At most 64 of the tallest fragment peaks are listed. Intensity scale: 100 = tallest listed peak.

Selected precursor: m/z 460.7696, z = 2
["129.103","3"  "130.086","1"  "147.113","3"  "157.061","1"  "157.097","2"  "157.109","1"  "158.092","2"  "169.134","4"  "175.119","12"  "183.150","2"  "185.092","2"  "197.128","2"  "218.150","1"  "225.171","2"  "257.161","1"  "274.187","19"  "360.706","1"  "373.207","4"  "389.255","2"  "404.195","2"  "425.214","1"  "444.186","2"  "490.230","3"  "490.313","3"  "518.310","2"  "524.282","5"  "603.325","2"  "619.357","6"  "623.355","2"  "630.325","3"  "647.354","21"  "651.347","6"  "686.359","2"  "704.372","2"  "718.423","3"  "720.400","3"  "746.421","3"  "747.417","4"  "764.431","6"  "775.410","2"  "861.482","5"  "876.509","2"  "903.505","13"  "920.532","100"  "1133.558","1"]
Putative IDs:
  RIFTEVR (prob. 98%)
Mods: none
Intensity explained: 70%
Bond coverage: 5 of 6
Precursor neutral mass: 919.525 Da
Residues whose order the peaks leave open: F3-T4
Peaks accounted for: 920.532 = precursor, 647.354 = b5, 274.187 = y2, 175.119 = y1, 619.357 = a5, 651.347 = y5, 764.431 = y6, 490.313 = a4, 630.325 = b5-NH3, 746.421 = b6, 718.423 = a6, 158.092 = y1-NH3, 518.310 = b4, 257.161 = y2-NH3, 157.109 = y1-H2O

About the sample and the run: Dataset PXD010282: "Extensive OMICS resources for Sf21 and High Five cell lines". Species listed for the study: Spodoptera frugiperda and Trichoplusia ni. Experimental condition: strain: High Five; material: cells; extract: tryptic peptides, high pH reversed-phase prefractionated; method: MaxQuant Andromeda peak list, HCD FTMS. Proteins were proteolysed with trypsin. Peaks come from MaxQuant's processed lists, in which most multiply charged fragments are given as 1+.